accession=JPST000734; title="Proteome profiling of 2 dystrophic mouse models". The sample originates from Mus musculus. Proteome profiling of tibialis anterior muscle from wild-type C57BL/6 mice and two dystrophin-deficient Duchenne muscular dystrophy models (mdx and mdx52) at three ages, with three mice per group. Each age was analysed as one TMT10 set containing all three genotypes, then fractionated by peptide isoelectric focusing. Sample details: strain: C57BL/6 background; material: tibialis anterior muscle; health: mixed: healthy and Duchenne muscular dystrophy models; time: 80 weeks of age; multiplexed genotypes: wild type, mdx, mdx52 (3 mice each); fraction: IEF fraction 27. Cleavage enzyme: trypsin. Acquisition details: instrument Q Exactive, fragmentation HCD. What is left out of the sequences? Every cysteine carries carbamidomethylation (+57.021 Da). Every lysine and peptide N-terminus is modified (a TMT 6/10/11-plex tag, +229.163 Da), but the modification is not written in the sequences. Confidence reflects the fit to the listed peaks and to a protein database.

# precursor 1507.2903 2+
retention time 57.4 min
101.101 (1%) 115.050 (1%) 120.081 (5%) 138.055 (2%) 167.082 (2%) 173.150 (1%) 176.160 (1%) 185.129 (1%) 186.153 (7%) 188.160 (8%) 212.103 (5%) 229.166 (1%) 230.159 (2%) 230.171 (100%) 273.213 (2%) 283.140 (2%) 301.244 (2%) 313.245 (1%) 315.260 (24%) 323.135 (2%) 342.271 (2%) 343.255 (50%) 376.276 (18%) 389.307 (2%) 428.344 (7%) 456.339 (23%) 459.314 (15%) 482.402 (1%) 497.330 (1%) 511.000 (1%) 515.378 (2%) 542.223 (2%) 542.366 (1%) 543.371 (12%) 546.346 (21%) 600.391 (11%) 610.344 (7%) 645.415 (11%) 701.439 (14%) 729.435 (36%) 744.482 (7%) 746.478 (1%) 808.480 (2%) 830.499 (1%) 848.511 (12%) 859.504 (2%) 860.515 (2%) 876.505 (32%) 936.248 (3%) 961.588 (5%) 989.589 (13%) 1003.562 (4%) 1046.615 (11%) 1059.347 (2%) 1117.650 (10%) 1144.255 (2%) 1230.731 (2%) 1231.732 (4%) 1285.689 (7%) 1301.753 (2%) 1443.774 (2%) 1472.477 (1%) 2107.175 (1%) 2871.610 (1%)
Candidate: LISGEFIGALAM[+15.9949]SEPNAGSDVVSM[+15.9949]K 99%
Modified residues: oxidation on M12 and oxidation on M24
Elemental formula: C125[13C]8H219N29[15N]2O43S2
Intensity explained: 88%
Bonds covered: 13 of 24
From protein: Isovaleryl-CoA dehydrogenase, mitochondrial (Ivd, Q9JHI5)
Location: 154-178
Protein's organism: Mus musculus
Peak identities: 120.08 (imm F) | 185.13 (int AL) | 212.10 (int PN) | 230.17 (cleaved tag) | 283.14 (int PNA) | 315.26 (a1) | 343.26 (b1) | 376.28 (y1) | 428.34 (a2) | 456.34 (b2) | 459.31 (y2-CH4SO) | 515.38 (a3) | 542.22 (int PNAGSD) | 543.37 (b3) | 546.35 (y3-CH4SO) | 600.39 (b4) | 610.34 (y3) | 645.42 (y4-CH4SO) | 701.44 (a5) | 729.44 (b5) | 744.48 (y5-CH4SO) | 808.48 (y5) | 848.51 (a6) | 859.50 (y6-CH4SO) | 860.52 (y6-CH4SO 13C) | 876.51 (b6) | 961.59 (a7) | 989.59 (b7) | 1003.56 (y8-CH4SO) | 1046.62 (b8) | 1117.65 (b9) | 1230.73 (b10) | 1285.69 (y11-CH4SO)